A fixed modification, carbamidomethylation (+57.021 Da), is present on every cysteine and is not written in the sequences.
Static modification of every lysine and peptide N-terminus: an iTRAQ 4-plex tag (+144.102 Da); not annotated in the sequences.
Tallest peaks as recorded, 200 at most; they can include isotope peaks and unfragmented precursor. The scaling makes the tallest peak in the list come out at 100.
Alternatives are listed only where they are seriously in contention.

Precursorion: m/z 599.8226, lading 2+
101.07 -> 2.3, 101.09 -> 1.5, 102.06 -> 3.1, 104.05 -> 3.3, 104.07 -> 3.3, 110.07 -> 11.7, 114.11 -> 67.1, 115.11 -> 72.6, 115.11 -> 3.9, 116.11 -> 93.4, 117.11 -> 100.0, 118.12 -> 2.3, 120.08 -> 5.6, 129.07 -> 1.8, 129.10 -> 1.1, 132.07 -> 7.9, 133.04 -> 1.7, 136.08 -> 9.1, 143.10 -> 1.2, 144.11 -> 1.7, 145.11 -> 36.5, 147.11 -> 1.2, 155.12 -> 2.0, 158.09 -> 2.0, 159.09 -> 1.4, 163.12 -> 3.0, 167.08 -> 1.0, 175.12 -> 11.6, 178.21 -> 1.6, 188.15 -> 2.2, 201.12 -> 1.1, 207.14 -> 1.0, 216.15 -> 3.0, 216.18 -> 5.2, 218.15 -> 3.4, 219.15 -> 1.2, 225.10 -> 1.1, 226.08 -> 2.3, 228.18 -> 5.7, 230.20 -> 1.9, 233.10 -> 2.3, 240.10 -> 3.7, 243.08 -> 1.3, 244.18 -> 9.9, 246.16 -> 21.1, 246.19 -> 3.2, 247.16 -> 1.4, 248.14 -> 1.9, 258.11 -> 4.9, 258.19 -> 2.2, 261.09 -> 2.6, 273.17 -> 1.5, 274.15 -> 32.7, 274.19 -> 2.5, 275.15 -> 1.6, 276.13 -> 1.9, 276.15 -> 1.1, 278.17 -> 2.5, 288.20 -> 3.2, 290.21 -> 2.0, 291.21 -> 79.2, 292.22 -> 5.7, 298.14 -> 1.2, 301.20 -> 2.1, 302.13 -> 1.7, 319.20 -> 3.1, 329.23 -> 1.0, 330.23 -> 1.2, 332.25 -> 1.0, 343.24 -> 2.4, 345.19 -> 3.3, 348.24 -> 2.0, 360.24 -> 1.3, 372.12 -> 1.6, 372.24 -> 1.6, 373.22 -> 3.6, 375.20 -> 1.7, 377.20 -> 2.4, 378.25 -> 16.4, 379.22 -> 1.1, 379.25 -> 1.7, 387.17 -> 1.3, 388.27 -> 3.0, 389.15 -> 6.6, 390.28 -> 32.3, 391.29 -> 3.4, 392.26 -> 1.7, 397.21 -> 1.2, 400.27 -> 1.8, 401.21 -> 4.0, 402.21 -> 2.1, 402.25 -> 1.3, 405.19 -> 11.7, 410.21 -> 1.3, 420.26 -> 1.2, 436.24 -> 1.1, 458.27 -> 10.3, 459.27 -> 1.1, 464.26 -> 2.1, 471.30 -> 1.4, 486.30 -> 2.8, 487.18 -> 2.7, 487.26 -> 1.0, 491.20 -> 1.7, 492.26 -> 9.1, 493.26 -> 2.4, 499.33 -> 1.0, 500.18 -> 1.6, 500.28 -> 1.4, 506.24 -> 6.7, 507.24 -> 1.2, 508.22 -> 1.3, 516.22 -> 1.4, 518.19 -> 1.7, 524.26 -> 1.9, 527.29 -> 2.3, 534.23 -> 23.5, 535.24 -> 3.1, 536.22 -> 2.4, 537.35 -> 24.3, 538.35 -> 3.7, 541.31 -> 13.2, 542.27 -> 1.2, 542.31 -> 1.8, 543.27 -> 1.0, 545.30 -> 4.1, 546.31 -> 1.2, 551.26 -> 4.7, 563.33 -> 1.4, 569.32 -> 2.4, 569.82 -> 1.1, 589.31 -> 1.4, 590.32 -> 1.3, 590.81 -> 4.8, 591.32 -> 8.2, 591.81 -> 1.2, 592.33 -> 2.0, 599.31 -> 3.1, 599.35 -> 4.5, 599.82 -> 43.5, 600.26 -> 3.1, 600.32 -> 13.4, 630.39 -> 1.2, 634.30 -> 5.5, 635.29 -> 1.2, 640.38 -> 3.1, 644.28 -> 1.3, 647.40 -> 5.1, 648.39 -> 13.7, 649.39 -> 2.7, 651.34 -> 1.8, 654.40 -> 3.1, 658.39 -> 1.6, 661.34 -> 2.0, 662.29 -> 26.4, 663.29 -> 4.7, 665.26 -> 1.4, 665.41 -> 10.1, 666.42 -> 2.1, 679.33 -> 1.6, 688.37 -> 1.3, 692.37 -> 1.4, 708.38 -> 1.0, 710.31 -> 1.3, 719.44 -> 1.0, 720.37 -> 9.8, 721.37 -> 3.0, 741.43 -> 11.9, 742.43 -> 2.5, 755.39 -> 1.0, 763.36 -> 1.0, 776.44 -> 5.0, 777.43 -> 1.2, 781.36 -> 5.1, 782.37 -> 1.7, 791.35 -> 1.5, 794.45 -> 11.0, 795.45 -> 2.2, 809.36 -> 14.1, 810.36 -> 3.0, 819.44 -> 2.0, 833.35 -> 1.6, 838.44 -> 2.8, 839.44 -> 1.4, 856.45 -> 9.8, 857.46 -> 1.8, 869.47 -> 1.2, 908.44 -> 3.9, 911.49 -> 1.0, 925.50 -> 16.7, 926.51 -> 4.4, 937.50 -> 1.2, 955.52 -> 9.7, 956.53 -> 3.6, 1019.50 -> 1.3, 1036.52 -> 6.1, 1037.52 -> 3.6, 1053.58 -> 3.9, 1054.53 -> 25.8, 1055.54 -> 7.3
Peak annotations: y1+ at 291.21, y2+ at 390.28, y3+ at 537.35, y4+ at 665.41, y5+ at 794.45, y6+ at 925.50, b1+ at 274.15, b2+ at 405.19, b3+ at 534.23, b4+ at 662.29, b5+ at 809.36, b6+ at 908.44, y1-NH3+ at 274.19, y4-H2O+ at 647.40, y4-NH3+ at 648.39, y5-H2O+ at 776.44, y5-NH3+ at 777.43, b3-H2O+ at 516.22, b4-H2O+ at 644.28, b5-H2O+ at 791.35, a1+ at 246.16, a2+ at 377.20, a3+ at 506.24, a4+ at 634.30, a5+ at 781.36, precursor-H2O++ at 590.81, precursor++ at 599.82, internal ME-CO at 233.10, internal EQ-H2O at 240.10, internal ME-H2O at 243.08, internal QF-CO at 248.14, internal EQ at 258.11, internal ME at 261.09, internal QF at 276.13, internal QFV at 375.20, internal MEQ at 389.15, internal MEQF at 536.22, immonium Q at 101.07, immonium E at 102.06, immonium M at 104.05, immonium F at 120.08, tag ion at 145.11, tag reporter at 114.11, tag reporter at 115.11, tag reporter at 115.11, tag reporter at 116.11, tag reporter at 117.11, tag reporter 13C at 118.12, a1+ 13C at 247.16, b1+ 13C at 275.15, y1+ 13C at 292.22, y2+ 13C at 391.29, a3+ 13C at 507.24, b3+ 13C at 535.24, y3+ 13C at 538.35, precursor++ 13C at 600.32, y4-NH3+ 13C at 649.39, b4+ 13C at 663.29, y4+ 13C at 666.42, a5+ 13C at 782.37, y5+ 13C at 795.45, b5+ 13C at 810.36
ID: EMEQFVK
Conf.: secure, 99%
Chemical formula: C48[13C]6H87N11[15N]2O15S; Bonds covered: 6 of 6; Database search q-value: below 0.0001; Protein: Testin (Tes, P47226); Protein positions: 179-185

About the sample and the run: The biological material was derived from Mus musculus. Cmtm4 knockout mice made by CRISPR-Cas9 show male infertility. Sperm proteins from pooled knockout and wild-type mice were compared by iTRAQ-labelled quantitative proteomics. Experimental condition: material: sperm; itraq mix: Cmtm4 knockout and wild type. Proteolysis was carried out with trypsin. The peptides were measured on Q Exactive.